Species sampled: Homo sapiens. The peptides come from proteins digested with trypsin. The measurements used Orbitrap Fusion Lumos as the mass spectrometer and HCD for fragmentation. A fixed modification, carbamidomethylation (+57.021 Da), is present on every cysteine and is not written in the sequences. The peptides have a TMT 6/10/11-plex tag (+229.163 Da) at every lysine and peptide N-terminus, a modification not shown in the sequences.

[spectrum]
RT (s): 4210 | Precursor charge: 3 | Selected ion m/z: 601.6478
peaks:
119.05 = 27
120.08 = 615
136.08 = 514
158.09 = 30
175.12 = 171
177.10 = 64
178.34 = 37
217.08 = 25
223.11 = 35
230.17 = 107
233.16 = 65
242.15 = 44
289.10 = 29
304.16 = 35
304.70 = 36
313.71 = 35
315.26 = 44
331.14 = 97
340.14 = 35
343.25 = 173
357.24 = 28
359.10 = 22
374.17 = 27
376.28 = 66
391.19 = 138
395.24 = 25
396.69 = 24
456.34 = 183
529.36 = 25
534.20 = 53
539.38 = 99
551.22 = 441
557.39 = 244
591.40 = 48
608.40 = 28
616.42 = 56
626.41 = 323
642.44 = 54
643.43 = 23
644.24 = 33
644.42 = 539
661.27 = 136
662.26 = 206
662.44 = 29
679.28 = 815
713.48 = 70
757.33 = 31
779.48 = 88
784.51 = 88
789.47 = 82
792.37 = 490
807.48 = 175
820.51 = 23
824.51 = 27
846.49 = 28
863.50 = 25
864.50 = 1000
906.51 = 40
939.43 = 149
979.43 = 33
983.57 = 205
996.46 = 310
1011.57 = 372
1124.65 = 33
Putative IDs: {"LLTSYGFIQCSER": "99%"}
PTMs: only the fixed ones; Explained intensity: 89%; Cleavages seen: 12 of 12; Protein match: Cold shock domain-containing protein E1 (CSDE1, O75534); Protein's organism: Homo sapiens; Observed mass: 1801.922 Da; Order taken from the database: none
Fragment matches:
Imm-F: 120.08
Imm-Y: 136.08
y1-NH3: 158.09
y1: 175.12
int SE: 217.08
intact tag: 230.17
int IQ: 242.15
int QC: 289.10
y2: 304.16
a1: 315.26
y5-H2O(2+): 331.14
y5(2+): 340.14
b1: 343.25
y3-NH3: 374.17
y3: 391.19
y6(2+): 396.69
b2: 456.34
y4-NH3: 534.20
b3-H2O: 539.38
y4: 551.22
b3: 557.39
a4: 616.42
b4-H2O: 626.41
b4: 644.42
y5-H2O: 661.27
y5-NH3: 662.26
y5: 679.28
a5: 779.48
b5-H2O: 789.47
y6: 792.37
b5: 807.48
b6-H2O: 846.49
b6: 864.50
y7: 939.43
y8-NH3: 979.43
a7: 983.57
y8: 996.46
b7: 1011.57
b8: 1124.65